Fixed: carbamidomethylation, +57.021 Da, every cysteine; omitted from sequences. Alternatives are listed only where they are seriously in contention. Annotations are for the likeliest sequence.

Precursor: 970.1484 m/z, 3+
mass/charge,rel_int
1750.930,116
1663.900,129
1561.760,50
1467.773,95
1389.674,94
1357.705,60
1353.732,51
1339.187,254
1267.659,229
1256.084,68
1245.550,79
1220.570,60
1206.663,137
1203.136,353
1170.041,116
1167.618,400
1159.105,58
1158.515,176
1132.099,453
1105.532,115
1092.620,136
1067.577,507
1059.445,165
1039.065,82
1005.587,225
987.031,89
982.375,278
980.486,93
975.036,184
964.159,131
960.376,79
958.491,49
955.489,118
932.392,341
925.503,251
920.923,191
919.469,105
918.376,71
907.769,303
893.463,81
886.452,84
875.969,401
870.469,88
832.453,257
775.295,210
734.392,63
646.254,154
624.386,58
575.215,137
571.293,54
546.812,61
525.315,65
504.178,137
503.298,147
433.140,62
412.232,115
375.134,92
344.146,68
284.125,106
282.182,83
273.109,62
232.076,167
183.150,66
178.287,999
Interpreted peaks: 232.08 b2, 273.11 internal-E(me)E, 344.15 internal-E(me)EA, 375.13 b3, 412.23 y4, 433.14 internal-CE(me)E, 503.30 y10²⁺, 504.18 b4, 525.32 y5, 546.81 y11²⁺, 575.22 b5, 624.39 y6, 646.25 b6, 734.39 y14²⁺, 775.30 b7, 832.45 y16²⁺, 875.97 y17²⁺, 925.50 y18²⁺, 960.38 b9, 975.04 y19²⁺, 1005.59 y10, 1039.07 y20²⁺, 1059.45 b10, 1067.58 y21²⁺, 1092.62 y11, 1132.10 y22²⁺, 1158.52 b11, 1159.11 y23-NH3²⁺, 1167.62 y23²⁺, 1203.14 y24²⁺, 1206.66 y12, 1245.55 b12, 1267.66 y25²⁺, 1339.19 y26²⁺, 1353.73 y13, 1467.77 y14, 1663.90 y16, 1750.93 y17
Proposed peptides:
1. ACE(me)EAAEGQVVSPVNFNSPGQVVIAGHK - probable
Mods: methylation on E3
Formula: C125H198N36O42S
Theoretical neutral mass: 2907.4185 Da
Share of listed intensity explained: 62%
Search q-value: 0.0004
From protein: Malonyl CoA-acyl carrier protein transacylase (fabD, Q8X8I7)
Protein positions: 146-173
Species: Escherichia coli

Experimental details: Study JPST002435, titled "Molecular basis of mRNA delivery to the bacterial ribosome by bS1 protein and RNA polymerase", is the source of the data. Species: Escherichia coli. Experimental condition: fraction: peptide SEC fraction 7. Digestion enzyme: trypsin. Instrument used: Orbitrap Fusion Lumos. Fragmentation used: HCD.